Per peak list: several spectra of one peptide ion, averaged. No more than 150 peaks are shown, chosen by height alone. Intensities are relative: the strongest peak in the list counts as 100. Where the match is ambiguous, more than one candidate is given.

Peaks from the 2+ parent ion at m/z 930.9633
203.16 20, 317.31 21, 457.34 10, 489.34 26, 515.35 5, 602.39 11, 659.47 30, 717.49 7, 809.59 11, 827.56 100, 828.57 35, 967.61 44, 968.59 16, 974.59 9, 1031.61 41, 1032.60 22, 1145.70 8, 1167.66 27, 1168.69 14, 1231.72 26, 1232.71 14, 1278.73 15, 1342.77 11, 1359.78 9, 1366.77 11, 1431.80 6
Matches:
* MADLAQSLGM(ox)PAGLGDGLK: 99%
Calculated monoisotopic mass: 1859.9121 Da
Intensity explained: 71%
Order taken from the database: M1-A2, D3-A5, P11-A12, G15-D16, G17-K19
Assigned peaks:
| m/z | ion |
|---|---|
| 827.56 | y_9 |
| 1031.61 | y_11 |
| 828.57 | y_9+i |
| 659.47 | y_7 |
| 489.34 | y_5 |
| 1231.72 | y_13 |
| 1032.60 | y_11+i |
| 317.31 | y_3 |
| 203.16 | b_2 |
| 1232.71 | y_13+i |
| 809.59 | y_9-H2O |
| 1342.77 | y_14-NH3 |
| 602.39 | y_6 |
| 974.59 | y_10 |
| 1359.78 | y_14 |
| 717.49 | b_7 |

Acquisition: The sample analysed here came from Zea mays. Fragmented by HCD. Fragment m/z values are accurate only to about 0.5.